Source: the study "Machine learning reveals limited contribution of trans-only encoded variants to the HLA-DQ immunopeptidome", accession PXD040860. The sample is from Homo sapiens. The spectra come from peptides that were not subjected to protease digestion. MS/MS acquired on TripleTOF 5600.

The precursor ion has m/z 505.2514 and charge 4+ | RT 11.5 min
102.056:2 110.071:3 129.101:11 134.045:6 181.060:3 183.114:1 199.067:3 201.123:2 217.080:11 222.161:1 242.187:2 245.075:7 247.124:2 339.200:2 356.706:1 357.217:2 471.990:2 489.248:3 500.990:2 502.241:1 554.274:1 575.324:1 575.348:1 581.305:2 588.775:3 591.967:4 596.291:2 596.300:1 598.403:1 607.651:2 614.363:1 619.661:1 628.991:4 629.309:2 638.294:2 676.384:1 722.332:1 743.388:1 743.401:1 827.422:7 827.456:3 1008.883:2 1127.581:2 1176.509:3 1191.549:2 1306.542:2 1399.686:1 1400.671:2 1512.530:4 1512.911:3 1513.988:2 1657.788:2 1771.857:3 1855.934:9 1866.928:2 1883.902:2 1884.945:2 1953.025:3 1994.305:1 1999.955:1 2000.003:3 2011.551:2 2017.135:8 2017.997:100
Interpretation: DELKKEVSM(ox)DDHKLSLD
Estimated confidence: 0.99
PTMs: oxidation on M9 | Share of listed intensity explained: 28% | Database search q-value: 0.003 | Source protein: Sodium/potassium-transporting ATPase subunit alpha-1 (ATP1A1, P05023) | Position in protein: 33-49 | Taxon: Homo sapiens | Residues the ladder does not order: D1-E2, S8-D10, K13-S15
Marked peaks:
y1: 134.045
y2: 247.124
y5: 575.348
y6 2+: 356.706
y7: 827.422
y10: 1176.509
y10 2+: 588.775
y11 2+: 638.294
y14 3+: 554.274
y15 3+: 591.967
b2: 245.075
b5: 614.363
b6: 743.388
b10: 1191.549
b10 2+: 596.291
b12 2+: 722.332
b15: 1771.857
b16: 1884.945
b16 3+: 628.991
b16-H2O: 1866.928
a2: 217.080
prec-CH4SO 4+: 489.248
prec-NH3 4+: 500.990
immonium E: 102.056
immonium H: 110.071